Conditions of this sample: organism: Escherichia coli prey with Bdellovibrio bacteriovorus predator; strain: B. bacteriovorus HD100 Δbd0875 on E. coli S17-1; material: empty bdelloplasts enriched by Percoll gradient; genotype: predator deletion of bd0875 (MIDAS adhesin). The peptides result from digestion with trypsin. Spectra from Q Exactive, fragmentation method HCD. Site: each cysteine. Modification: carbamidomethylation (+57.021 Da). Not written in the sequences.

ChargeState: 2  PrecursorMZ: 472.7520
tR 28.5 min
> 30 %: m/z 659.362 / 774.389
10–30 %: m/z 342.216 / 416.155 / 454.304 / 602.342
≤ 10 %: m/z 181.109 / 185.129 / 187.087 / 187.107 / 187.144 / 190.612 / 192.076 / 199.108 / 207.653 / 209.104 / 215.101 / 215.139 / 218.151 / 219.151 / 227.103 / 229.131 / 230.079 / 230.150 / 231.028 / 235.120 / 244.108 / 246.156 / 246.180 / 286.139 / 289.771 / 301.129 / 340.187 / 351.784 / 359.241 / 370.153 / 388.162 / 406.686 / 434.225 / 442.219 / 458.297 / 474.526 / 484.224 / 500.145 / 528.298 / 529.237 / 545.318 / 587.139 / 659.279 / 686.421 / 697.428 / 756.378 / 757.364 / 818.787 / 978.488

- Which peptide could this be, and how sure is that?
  {"AVDGGWLAR": "very strong"}

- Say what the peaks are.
  774.389	y7
659.362	y6
602.342	y5
416.155	internal DGGW
342.216	y3-NH3
301.129	internal GGW
359.241	y3
545.318	y4
757.364	y7-NH3
244.108	internal GW
246.156	y2
756.378	y7-H2O
229.131	y2-NH3
185.129	internal LA
230.079	internal DGG
286.139	b3
528.298	y4-NH3
215.101	internal VD
187.107	internal VD-CO

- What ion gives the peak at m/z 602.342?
  The ion at m/z 602.342 is y5, corresponding to the last 5 residues (GWLAR), charge 1+.

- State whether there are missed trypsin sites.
  The peptide contains none.

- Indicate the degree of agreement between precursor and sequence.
  Error in ppm: +2.0 (calculated m/z 472.7511).

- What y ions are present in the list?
  y2, y3, y4, y5, y6 and y7.